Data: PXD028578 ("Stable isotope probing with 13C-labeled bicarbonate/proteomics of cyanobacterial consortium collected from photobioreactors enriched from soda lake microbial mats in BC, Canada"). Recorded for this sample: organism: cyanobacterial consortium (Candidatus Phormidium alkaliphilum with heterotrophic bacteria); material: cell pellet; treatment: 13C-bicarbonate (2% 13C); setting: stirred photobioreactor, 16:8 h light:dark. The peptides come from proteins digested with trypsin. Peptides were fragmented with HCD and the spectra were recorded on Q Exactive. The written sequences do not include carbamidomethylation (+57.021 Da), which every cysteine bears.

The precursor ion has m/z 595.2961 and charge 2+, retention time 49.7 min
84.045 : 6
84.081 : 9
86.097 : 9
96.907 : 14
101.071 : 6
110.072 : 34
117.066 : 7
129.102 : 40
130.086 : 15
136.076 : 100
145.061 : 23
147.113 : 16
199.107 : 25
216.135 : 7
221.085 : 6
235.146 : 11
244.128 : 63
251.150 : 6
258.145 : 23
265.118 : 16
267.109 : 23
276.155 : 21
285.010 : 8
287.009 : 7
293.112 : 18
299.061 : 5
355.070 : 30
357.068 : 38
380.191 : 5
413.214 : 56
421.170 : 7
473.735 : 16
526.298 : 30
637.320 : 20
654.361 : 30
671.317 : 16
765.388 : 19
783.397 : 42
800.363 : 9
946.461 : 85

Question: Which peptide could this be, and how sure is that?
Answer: {"SGVYEQLHEK": 0.99}

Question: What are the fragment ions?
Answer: 147.113 is y1 +K | 276.155 is y2 +E | 413.214 is y3 +H | 526.298 is y4 +L | 654.361 is y5 +Q | 783.397 is y6 +E | 946.461 is y7 +Y | 473.735 is y7^2 | 145.061 is b2 +SG | 244.128 is b3 +V | 129.102 is y1-H2O | 130.086 is y1-NH3 | 258.145 is y2-H2O | 765.388 is y6-H2O | 117.066 is a2 | 216.135 is a3 | 251.150 is LH internal | 265.118 is YE-CO internal | 267.109 is HE internal | 293.112 is YE internal | 380.191 is LHE internal | 421.170 is YEQ internal | 84.045 is imm(E-H2O) | 84.081 is imm(K-NH3) | 86.097 is imm(L/I) | 101.071 is imm(Q) | 110.072 is imm(H) | 136.076 is imm(Y)